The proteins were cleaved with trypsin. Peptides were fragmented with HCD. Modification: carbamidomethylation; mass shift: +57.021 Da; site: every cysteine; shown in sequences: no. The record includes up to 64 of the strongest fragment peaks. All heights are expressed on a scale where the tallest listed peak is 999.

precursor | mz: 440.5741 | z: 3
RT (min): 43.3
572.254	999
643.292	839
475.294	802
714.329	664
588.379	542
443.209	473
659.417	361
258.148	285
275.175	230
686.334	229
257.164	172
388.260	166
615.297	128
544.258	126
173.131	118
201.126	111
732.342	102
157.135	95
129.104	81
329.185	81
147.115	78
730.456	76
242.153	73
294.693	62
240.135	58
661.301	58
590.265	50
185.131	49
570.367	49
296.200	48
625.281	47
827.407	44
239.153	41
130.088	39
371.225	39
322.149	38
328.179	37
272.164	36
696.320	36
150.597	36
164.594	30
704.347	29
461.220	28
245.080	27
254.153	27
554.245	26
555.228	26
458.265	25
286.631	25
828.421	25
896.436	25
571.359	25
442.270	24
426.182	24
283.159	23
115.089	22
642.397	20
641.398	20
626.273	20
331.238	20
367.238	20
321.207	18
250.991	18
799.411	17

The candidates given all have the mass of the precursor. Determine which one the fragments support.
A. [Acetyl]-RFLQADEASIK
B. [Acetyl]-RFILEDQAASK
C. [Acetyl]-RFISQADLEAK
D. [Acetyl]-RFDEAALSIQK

Selected: D, [Acetyl]-RFDEAALSIQK.

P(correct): 99%
Interpreted peaks:
572.254: b4-18
643.292: b5-18
475.294: y4
714.329: b6-18
588.379: y5
443.209: b3-18
659.417: y6
258.148: y2-17
275.175: y2
257.164: y2-18
388.260: y3
173.131: internal LS-28
201.126: internal LS
732.342: b6
157.135: internal AL-28
129.104: y1-18
329.185: internal SIQ
147.115: y1
730.456: y7
242.153: internal IQ
294.693: y5^2
661.301: b5
590.265: b4
185.131: internal AL
570.367: y5-18
827.407: b7-18
130.088: y1-17
322.149: b5-18^2
328.179: b2-18
272.164: internal ALS
164.594: b2-18^2
704.347: a6
461.220: b3
245.080: internal DE
254.153: internal ALS-18
458.265: y4-17
286.631: b4-18^2
442.270: internal LSIQ
321.207: y6-18^2